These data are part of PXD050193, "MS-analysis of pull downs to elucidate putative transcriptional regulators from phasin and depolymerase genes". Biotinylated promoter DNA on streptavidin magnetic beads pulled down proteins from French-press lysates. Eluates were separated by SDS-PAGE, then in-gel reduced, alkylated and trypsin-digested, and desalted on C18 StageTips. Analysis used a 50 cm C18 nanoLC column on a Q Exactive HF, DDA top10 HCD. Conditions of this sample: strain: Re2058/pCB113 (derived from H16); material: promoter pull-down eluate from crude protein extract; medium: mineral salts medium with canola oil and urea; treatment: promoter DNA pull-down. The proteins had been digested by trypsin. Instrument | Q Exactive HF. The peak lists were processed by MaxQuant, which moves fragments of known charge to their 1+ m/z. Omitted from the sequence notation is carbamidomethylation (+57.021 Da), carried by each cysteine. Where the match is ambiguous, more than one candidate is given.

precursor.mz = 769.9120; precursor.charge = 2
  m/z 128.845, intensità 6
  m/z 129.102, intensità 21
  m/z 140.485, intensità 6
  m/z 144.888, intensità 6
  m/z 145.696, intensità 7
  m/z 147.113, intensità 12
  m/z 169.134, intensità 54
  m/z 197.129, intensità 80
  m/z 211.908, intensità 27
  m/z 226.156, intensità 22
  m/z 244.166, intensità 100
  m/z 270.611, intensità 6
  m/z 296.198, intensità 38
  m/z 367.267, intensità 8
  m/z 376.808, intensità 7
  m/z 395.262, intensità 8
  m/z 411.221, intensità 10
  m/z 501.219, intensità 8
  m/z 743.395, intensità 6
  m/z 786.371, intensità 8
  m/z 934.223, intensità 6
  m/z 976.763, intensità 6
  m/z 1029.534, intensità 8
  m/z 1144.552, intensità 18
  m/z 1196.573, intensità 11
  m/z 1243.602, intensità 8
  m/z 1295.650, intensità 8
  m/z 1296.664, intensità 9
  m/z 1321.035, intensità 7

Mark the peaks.
147.11 -> y1+ +K, 244.17 -> y2+ +P, 743.40 -> y7+, 1029.53 -> y10+ +GTQ, 1144.55 -> y11+ +D, 197.13 -> b2+ +VP, 296.20 -> b3+ +V, 395.26 -> b4+ +V, 1295.65 -> b13+, 129.10 -> y1-H2O+, 226.16 -> y2-H2O+, 169.13 -> a2+, 411.22 -> internal PVVD, 1296.66 -> b13+ isotope

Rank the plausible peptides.
VPVVDGTQAANKDPK
Confidence: 99%
Also possible: none close